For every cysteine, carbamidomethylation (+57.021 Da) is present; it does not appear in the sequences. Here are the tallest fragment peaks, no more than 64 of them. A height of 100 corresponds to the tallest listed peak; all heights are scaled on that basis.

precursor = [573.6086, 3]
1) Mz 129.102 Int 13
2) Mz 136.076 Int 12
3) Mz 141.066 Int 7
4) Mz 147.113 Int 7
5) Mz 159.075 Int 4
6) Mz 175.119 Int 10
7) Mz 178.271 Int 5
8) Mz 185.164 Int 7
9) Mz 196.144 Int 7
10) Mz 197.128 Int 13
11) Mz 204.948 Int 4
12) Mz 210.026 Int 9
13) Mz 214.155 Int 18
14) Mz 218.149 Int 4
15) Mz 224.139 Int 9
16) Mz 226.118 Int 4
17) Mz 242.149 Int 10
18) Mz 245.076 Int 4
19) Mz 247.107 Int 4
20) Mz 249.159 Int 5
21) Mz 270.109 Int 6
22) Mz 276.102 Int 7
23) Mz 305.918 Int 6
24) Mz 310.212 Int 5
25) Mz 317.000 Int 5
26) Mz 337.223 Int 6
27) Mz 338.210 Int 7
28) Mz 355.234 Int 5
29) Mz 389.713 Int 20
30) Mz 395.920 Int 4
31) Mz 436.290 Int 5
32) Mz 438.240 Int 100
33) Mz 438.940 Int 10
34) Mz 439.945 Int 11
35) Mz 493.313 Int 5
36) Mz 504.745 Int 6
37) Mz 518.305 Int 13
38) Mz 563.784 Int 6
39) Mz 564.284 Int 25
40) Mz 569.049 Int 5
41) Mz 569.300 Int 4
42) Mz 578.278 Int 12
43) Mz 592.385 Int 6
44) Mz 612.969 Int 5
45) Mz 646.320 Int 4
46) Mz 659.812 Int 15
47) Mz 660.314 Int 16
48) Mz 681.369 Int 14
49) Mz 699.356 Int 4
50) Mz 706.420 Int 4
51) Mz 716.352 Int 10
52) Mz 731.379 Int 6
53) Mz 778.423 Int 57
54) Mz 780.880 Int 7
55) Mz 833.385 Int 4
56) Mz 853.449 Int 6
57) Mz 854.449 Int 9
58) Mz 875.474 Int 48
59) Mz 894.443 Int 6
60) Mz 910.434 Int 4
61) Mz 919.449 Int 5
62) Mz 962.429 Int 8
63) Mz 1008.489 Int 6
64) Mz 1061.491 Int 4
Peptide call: GTELYFNYGNRQEK 99%
Molecular formula: C76H111N21O25; Precursor error: -1.2 ppm; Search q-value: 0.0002; From protein: Macrophage mannose receptor 1 (Mrc1, Q61830); Taxon: Mus musculus; Measured neutral mass: 1717.804 Da; Order taken from the database: G1-T2, G9-E13
Assigned peaks:
660.31 → y(10)++ isotope
659.81 → y(10)++
129.10 → y(1)-H2O+
578.28 → y(9)++
136.08 → Y immonium
716.35 → y(11)++
780.88 → y(12)++
141.07 → b(2)-H2O+
147.11 → y(1)+
270.11 → b(3)-H2O+
894.44 → y(7)+
731.38 → y(6)+
1008.49 → y(8)+
504.75 → y(8)++
159.08 → b(2)+

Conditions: The analysed material came from Mus musculus. Experimental condition: material: liver; time: adult; extract: 80S ribosome (monosome) proteins. Protein cleavage by trypsin. Fragmentation by HCD; spectra measured on Orbitrap Fusion Lumos.